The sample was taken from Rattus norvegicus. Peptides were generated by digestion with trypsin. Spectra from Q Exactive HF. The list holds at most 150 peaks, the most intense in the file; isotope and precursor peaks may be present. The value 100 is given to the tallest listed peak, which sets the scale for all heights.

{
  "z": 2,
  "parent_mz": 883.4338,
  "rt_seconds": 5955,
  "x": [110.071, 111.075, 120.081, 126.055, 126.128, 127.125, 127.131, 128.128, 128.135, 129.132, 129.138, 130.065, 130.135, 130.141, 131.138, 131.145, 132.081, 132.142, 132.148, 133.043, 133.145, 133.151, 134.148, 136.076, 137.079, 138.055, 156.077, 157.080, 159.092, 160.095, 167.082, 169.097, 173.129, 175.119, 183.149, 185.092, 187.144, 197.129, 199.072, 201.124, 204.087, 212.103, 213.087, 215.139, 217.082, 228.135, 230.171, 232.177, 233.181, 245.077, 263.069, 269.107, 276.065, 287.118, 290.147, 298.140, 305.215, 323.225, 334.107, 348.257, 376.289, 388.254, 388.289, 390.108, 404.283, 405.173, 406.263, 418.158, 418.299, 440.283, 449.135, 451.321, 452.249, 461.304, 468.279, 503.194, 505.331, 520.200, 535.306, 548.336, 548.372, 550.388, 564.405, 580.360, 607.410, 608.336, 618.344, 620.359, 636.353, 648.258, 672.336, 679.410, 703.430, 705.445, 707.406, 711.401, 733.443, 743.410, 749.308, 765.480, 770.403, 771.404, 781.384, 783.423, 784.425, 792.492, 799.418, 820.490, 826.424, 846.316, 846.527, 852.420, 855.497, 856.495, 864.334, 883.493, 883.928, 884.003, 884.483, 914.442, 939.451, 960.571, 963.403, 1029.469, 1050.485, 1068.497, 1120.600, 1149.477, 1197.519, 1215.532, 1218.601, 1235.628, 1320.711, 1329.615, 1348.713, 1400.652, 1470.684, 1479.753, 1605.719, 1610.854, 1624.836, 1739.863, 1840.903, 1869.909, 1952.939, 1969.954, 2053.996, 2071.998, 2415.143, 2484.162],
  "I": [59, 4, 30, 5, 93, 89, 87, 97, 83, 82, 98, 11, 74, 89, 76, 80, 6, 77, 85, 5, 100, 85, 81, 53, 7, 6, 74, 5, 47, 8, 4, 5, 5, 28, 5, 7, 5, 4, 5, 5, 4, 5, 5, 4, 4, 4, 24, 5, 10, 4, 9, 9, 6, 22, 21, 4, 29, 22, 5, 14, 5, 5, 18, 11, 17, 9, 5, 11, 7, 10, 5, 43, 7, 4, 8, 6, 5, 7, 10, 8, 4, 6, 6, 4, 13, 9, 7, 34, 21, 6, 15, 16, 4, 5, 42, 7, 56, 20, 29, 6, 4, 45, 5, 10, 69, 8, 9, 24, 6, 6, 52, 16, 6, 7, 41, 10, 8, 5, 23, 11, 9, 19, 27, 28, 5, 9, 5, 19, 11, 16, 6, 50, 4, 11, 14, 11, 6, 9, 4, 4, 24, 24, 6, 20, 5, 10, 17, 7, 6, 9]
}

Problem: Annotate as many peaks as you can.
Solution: 110.071 is imm H; 111.075 is imm H isotope; 126.128 is tag reporter; 127.125 is tag reporter; 127.131 is tag reporter; 128.128 is tag reporter; 128.135 is tag reporter; 129.132 is tag reporter; 129.138 is tag reporter; 130.135 is tag reporter; 130.141 is tag reporter; 131.138 is tag reporter; 131.145 is tag reporter; 132.142 is tag reporter; 132.148 is tag reporter; 133.043 is imm C(cam); 133.145 is tag reporter; 133.151 is tag reporter; 134.148 is tag reporter; 156.077 is y1; 157.080 is y1 isotope; 269.107 is y2-H2O; 287.118 is y2; 305.215 is intact tag; 376.289 is a1; 390.108 is int. NC[+57.0215]D; 404.283 is b1; 418.158 is y3; 503.194 is int. LNC[+57.0215]D; 505.331 is b2; 620.359 is b3; 705.445 is a4; 733.443 is b4; 846.527 is b5; 960.571 is b6; 1120.600 is b7; 1218.601 is b8-NH3; 1235.628 is b8; 1320.711 is a9; 1348.713 is b9; 1479.753 is b10

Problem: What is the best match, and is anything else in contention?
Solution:
#1 [+304.2071]-VTDLLNC[+57.0215]DIMMH	0.99

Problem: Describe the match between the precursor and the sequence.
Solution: m/z (calc) = 883.4339; error = -0.2 ppm.

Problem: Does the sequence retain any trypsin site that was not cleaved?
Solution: Zero.

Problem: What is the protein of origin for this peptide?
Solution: E3 ubiquitin-protein ligase (Ubr1, D5MTG9), residues 878 to 889 (not unique: other genes encoding it, 1).